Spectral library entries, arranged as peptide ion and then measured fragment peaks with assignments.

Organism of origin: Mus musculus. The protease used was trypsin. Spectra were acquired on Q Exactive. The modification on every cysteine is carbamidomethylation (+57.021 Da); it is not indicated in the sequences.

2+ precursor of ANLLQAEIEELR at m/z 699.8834
141.066 40
147.113 18
158.093 32 a2
169.061 198 b2-17
175.119 117 y1
186.087 940 b2
199.181 69 LL-28 internal
227.175 28 LL internal
242.150 27 LQ internal
243.134 23 EI internal
254.150 130
271.176 121 a3
281.161 31 b3-18
288.203 204 y2
299.171 604 b3
367.234 129
372.176 22 EIE internal
382.209 27
384.259 25 a4
412.255 60 b4
417.246 118 y3
437.218 21
476.748 22
485.254 80 y8-18^2
528.278 23 y4-18
546.289 153 y4
550.301 22
639.930 23
659.374 243 y5
663.384 27
770.402 35 y6-18
788.416 284 y6
820.506 25
859.452 847 y7
969.501 222 y8-18
970.491 412 y8-17
987.510 999 y8
1065.558 35
1100.596 522 y9
1213.677 107 y10
Confidence: 99%